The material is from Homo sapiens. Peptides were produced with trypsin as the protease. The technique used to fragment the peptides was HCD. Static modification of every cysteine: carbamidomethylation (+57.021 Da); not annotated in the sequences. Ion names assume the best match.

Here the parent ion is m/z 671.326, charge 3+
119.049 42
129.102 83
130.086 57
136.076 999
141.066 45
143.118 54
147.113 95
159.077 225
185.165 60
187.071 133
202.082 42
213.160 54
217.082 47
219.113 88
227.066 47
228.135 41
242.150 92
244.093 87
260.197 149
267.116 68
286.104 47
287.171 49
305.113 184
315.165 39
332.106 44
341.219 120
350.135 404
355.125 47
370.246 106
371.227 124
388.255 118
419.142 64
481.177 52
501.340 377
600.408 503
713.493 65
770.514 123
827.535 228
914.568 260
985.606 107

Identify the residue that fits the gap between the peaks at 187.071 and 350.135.
Peak-to-peak difference 163.064; matches tyrosine (Y), residue mass 163.063.

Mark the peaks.
136.076 immonium Y
600.408 y5
350.135 b3
501.340 y4
914.568 y9
827.535 y8
159.077 a2
260.197 y2
187.071 b2
371.227 y3-NH3
770.514 y7
341.219 int VLQ
388.255 y3
985.606 y10
370.246 y3-H2O
147.113 y1
242.150 int LQ
244.093 int DQ
129.102 y1-H2O
713.493 y6
419.142 int SSED
185.165 int IV-CO
130.086 y1-NH3
213.160 int IV
481.177 b4
217.082 int SE
332.106 int SED
202.082 int SGG
228.135 int GGI
315.165 int SGGI

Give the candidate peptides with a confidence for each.
DAYMSSEDQASGGIVLQLK
Certainty: confident

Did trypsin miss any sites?
Missed sites: 0.

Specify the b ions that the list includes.
b2, b3 and b4.

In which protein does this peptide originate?
Complement C1q and tumor necrosis factor-related protein 9A (C1QTNF9, P0C862), residues 278 to 296.